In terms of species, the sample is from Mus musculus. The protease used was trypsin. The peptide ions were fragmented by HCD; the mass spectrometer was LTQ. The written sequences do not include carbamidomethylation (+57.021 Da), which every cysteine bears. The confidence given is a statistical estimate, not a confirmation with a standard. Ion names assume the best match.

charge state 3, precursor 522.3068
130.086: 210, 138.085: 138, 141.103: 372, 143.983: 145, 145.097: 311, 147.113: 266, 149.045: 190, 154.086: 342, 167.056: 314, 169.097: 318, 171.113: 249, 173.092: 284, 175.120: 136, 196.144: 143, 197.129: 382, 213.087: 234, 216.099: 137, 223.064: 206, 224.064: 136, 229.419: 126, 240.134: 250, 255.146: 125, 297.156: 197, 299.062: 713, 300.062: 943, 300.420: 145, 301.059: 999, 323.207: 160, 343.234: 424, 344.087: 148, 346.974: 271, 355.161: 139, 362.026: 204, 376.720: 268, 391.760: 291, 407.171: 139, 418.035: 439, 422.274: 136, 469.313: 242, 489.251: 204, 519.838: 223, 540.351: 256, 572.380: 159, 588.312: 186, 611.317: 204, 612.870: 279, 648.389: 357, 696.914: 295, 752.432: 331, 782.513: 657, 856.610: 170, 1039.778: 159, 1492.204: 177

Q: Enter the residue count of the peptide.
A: Its length is 16 residues.

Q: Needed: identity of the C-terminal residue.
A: Lysine, symbol K.

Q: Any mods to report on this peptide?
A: No, none to report.

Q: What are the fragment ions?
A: y1 +K (147.11), y3 +PV (343.23), y5 +TK (572.38), y7 +PL (782.51), y7 2+ (391.76), y10 2+ +GKA (519.84), y12 2+ +AD (612.87), y13 2+ +A (648.39), y14 2+ +P (696.91), b2 +AT (173.09), y1-NH3 (130.09), a2 (145.10), internal PAA (240.13), internal PAAD (355.16)

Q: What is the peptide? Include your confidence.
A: ATPAADGKAPLTKPVK (prob. 99%)

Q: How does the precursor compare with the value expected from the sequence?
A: The calculated m/z equals 522.3068; accordingly, the error equals +0.1 ppm.

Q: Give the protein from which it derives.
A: Cell cycle exit and neuronal differentiation protein 1 (Cend1, Q9JKC6), residues 26 to 41.

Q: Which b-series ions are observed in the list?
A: b2.

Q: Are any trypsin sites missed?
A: Uncut after K8; total 1.